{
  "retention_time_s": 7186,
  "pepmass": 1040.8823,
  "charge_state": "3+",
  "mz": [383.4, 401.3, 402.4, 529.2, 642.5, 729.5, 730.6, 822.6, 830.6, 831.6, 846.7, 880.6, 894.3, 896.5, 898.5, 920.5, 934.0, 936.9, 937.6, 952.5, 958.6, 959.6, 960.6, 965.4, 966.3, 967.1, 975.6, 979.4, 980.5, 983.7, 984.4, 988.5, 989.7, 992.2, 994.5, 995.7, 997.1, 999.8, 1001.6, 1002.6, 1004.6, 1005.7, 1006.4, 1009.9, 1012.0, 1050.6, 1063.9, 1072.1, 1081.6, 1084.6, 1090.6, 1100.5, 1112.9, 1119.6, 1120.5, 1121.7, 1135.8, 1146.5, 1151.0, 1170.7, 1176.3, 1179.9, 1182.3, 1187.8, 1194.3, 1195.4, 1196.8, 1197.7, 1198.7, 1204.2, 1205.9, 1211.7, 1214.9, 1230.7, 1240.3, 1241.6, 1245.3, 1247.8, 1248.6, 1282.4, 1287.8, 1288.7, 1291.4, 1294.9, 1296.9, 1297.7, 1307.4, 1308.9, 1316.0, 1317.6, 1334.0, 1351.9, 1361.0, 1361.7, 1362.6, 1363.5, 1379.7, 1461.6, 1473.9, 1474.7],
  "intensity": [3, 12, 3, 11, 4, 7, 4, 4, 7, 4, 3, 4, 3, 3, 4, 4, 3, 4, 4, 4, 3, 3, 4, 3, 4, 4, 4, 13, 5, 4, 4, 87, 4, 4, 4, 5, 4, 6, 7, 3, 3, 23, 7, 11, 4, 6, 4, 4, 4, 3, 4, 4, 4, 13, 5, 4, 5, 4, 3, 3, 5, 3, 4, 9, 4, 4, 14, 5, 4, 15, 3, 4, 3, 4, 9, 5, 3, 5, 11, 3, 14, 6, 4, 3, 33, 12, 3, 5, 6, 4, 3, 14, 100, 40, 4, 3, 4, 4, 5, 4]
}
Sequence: ILRAPESLVAPLGDEVVLEC[Carbamidomethyl]ETSLQPER, confident
Modifications: carbamidomethylation on C20; Molecular formula: C135H226N36O46S; Monoisotopic mass: 3119.6173 Da; Precursor mass error: +2.5 ppm; Explained intensity: 43%; Bonds covered: 11 of 27; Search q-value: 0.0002; From protein: Interference hedgehog (ihog, Q9VM64); Species: Drosophila melanogaster
Peak annotations: [(383.4, "b3"), (401.3, "y3"), (402.4, "y3 M+1"), (529.2, "y4"), (642.5, "y5"), (729.5, "y6"), (730.6, "y6 M+1"), (959.6, "y8"), (979.4, "b9"), (980.5, "b9 M+1"), (1050.6, "b10"), (1119.6, "y9"), (1120.5, "y9 M+1"), (1187.8, "b22-H2O++"), (1196.8, "b22++"), (1240.3, "b23++"), (1248.6, "y10"), (1287.8, "b24-H2O++"), (1296.9, "b24++"), (1351.9, "b25-H2O++"), (1361.0, "b25++"), (1361.7, "y11"), (1362.6, "y11 M+1")]

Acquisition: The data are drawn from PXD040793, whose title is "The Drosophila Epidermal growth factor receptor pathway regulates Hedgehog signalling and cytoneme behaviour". This one is from Drosophila melanogaster. Recorded for this sample: material: whole larvae; genotype: act-Gal4, Gal80ts > UAS-Ihog-RFP; treatment: RFP-Trap pull-down of Ihog-RFP; time: 18 h transgene expression; extract: RFP-Trap immunoprecipitate. Protein digestion was performed with trypsin. Instrument = LTQ Orbitrap Velos; fragmentation = CID. Fragment tolerance: 0.5 m/z.